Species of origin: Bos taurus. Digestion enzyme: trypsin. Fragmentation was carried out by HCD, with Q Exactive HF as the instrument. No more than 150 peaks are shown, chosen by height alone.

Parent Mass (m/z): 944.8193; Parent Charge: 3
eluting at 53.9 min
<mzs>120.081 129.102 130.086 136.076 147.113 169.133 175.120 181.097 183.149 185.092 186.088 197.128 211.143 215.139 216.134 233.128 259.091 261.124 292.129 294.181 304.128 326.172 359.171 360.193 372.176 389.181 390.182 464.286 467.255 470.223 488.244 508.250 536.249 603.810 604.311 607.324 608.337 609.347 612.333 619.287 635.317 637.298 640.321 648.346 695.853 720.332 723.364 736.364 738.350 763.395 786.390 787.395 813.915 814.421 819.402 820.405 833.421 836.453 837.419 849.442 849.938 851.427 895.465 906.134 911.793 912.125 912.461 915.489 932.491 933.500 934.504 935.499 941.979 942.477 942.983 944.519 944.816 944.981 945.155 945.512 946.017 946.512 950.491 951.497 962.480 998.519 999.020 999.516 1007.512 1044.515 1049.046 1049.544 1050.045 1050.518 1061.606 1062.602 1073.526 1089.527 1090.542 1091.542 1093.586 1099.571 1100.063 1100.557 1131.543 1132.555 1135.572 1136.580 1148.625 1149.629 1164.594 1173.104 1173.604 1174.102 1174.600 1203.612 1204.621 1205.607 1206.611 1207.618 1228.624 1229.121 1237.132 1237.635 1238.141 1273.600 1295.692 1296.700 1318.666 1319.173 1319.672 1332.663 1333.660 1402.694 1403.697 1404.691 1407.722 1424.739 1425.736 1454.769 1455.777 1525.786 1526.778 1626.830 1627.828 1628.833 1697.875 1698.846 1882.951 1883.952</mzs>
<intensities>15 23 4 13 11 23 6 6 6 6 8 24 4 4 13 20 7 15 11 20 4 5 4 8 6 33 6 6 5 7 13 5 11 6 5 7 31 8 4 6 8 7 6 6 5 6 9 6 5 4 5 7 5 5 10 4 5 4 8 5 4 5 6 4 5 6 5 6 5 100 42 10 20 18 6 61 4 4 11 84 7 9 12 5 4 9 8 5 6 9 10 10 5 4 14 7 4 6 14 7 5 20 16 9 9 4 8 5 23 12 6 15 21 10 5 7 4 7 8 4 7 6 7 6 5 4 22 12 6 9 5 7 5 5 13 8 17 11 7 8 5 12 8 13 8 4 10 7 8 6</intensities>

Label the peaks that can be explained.
Imm-F 120.081, y1-H2O 129.102, y1-NH3 130.086, Imm-Y 136.076, y1 147.113, a2 169.133, int PL-CO 183.149, int GQ 186.088, b2 197.128, int PL 211.143, int TL 215.139, int SK 216.134, int PY-CO 233.128, int PY 261.124, int YQ 292.129, y2 294.181, int PLD 326.172, b3 360.193, int PYQ 389.181, int PYQ isotope 390.182, y4 464.286, y9 2+ 467.255, int PLDGS 470.223, b4 488.244, int PYQF 536.249, a5 607.324, y6 608.337, b5 635.317, int PYQFT 637.298, y12 2+ 648.346, y7 723.364, b6 736.364, y14 2+ 763.395, y15 2+ 813.915, y15 2+ isotope 814.421, b7-H2O 819.402, b7-H2O isotope 820.405, y8 836.453, b7 837.419, y16 2+ 849.442, y16 2+ isotope 849.938, y25 3+ 911.793, y25 3+ isotope 912.125, y25 3+ 2nd isotope 912.461, y9-H2O 915.489, b8-H2O 932.491, y9 933.500, y9 isotope 934.504, y9 2nd isotope 935.499, y18 2+ 941.979, y18 2+ isotope 942.477, y18 2+ 2nd isotope 942.983, p 3+ 944.816, p 3+ isotope 945.155, b8 950.491, b8 isotope 951.497, y19 2+ 998.519, y19 2+ isotope 999.020, y19 2+ 2nd isotope 999.516, b9 1007.512, y20 2+ 1049.046, y20 2+ isotope 1049.544, y20 2+ 2nd isotope 1050.045, y10 1061.606, y10 isotope 1062.602, y21 2+ 1099.571, y21 2+ isotope 1100.063, y21 2+ 2nd isotope 1100.557, b10 1135.572, b10 isotope 1136.580, y11 1148.625, y11 isotope 1149.629, y22-NH3 2+ 1164.594, y22 2+ 1173.104, y22 2+ isotope 1173.604, y22 2+ 2nd isotope 1174.102, y22 2+ 3rd isotope 1174.600, b11 1206.611, b11 isotope 1207.618, y23-NH3 2+ 1228.624, y23-NH3 2+ isotope 1229.121, y23 2+ 1237.132, y23 2+ isotope 1237.635, y23 2+ 2nd isotope 1238.141, y12 1295.692, y12 isotope 1296.700, y24 2+ 1318.666, y24 2+ isotope 1319.173, y24 2+ 2nd isotope 1319.672, y13-NH3 1407.722, y13 1424.739, y13 isotope 1425.736, y14 1525.786, y14 isotope 1526.778, y15 1626.830, y15 isotope 1627.828, y15 2nd isotope 1628.833, y16 1697.875, y18 1882.951, y18 isotope 1883.952

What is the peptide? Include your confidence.
1) VPYQFTTLGQATTEFSKPLDGSGLFK, probability 98%